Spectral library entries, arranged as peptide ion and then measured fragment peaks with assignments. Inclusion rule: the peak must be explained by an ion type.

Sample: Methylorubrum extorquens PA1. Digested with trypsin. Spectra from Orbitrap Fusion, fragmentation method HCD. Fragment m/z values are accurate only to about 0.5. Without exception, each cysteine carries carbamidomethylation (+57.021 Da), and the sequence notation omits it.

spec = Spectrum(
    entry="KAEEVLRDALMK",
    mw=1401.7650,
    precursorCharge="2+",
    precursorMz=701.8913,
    mzs=[129.03,147.10,200.27,278.18,458.33,602.36,637.97,693.10,1125.66,1203.78,1274.66],
    intensities=[27.2,17.6,14.4,14.5,20.6,24.2,14.3,100.0,39.7,16.1,17.0],
    assignment=["y1-H2O","y1","b2","y2","b4","y10^2","y11^2","prec-H2O^2","b10","y10","y11"]
)
Estimated probability: 98%

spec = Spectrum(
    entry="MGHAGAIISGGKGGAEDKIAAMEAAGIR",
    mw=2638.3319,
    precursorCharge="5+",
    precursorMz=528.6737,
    mzs=[175.18,326.20,345.34,416.39,417.33,469.38,487.38,507.37,525.35,616.34,638.46,639.40,780.80,889.56],
    intensities=[39.1,22.9,79.0,87.3,20.8,25.8,87.4,26.0,44.4,26.7,100.0,33.7,25.1,29.9],
    assignment=["y1","b3","y3","y4","y4 M+1","y5-H2O","y5","b6-H2O","b6","y6","b7","b7 M+1","y16^2","y9"]
)
Estimated probability: 99%

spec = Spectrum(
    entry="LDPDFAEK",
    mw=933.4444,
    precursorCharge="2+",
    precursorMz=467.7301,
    mzs=[120.10,129.10,147.18,201.17,229.15,347.31,353.79,494.41,495.42,560.47,609.41,610.36,706.51,707.53],
    intensities=[3.9,9.7,11.9,43.7,31.9,9.3,100.0,32.3,5.4,8.3,21.2,4.2,59.0,17.0],
    assignment=["imm. F","y1-H2O","y1","a2","b2","y3","y6^2","y4","y4 M+1","a5","y5","y5 M+1","y6","y6 M+1"]
)
Estimated probability: 99%

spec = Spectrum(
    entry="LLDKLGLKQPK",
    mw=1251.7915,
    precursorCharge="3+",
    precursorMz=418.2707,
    mzs=[129.12,147.13,199.21,209.21,226.16,244.16,320.79,354.22,372.42,392.59,456.43,470.32,500.39,514.15,570.83,613.55,670.61,671.54,783.76],
    intensities=[100.0,11.6,62.7,9.5,29.0,55.7,10.6,14.8,10.6,8.1,21.8,13.6,24.6,87.9,87.5,9.5,46.6,21.8,30.6],
    assignment=["y1-H2O","y1","a2","b2-H2O","y2-H2O","y2","b6^2","y3-H2O","y3","y7^2","y8^2","b4","y4","y9^2","y10^2","y5","y6","y6 M+1","y7"]
)
Estimated probability: 99%